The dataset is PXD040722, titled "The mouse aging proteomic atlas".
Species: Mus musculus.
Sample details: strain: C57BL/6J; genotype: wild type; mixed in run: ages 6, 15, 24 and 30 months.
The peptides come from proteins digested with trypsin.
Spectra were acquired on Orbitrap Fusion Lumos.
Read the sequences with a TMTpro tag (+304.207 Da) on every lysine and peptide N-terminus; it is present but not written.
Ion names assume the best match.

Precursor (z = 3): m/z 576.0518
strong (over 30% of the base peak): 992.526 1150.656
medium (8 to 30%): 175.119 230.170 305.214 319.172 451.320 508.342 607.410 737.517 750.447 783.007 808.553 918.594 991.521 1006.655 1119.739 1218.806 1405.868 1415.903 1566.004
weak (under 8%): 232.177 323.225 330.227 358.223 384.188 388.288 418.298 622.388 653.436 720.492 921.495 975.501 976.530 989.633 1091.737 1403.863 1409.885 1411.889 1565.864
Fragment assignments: {"tag ion": 305.214, "y1": 451.320, "y2": 508.342, "y3": 607.410, "y4": 720.492, "b1": 737.517, "b2": 808.553, "y6": 918.594, "y7": 989.633, "b4": 1006.655, "a5": 1091.737, "b5": 1119.739, "b6": 1218.806}
Suggested sequence: KAPTIVGK (confident)
Mods: only the fixed ones; Chemical formula: C61[13C]21H143N13[15N]6O19; Monoisotopic mass: 1725.1334 Da; Matched intensity: 31%; Bond coverage: 6 of 7; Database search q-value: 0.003; Taxon: Mus musculus; Order not shown by the fragments: P3-T4